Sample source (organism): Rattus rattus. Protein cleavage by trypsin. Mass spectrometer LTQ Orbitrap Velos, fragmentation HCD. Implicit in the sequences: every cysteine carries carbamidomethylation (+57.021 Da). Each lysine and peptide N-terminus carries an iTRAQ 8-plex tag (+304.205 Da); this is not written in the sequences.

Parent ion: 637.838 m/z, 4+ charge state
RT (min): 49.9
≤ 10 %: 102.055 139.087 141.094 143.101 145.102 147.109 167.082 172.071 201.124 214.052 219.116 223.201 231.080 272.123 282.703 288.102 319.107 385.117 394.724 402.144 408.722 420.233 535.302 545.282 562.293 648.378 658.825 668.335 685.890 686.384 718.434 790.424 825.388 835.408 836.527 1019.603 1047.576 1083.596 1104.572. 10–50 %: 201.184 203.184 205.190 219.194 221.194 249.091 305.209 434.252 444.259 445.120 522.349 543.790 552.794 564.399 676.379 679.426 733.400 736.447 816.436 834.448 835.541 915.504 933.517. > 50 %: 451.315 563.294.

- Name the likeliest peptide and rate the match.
  EELGTVNGM(+15.99)TITM(+15.99)VGDLK [99%]

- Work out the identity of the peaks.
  [(451.315, "y1"), (564.399, "y2"), (282.703, "y2²⁺"), (679.426, "y3"), (736.447, "y4"), (1083.596, "y7"), (434.252, "b1"), (563.294, "b2"), (676.379, "b3"), (733.400, "b4"), (834.448, "b5"), (933.517, "b6"), (1104.572, "b8"), (718.434, "y4-H2O"), (1019.603, "y7-CH4SO"), (545.282, "b2-H2O"), (816.436, "b5-H2O"), (915.504, "b6-H2O"), (535.302, "a2"), (648.378, "a3"), (172.071, "int NG"), (201.124, "int TV"), (231.080, "int M(+15.99)T-H2O"), (249.091, "int M(+15.99)T"), (272.123, "int VGD"), (319.107, "int NGM(+15.99)"), (102.055, "immonium E"), (305.209, "cleaved tag")]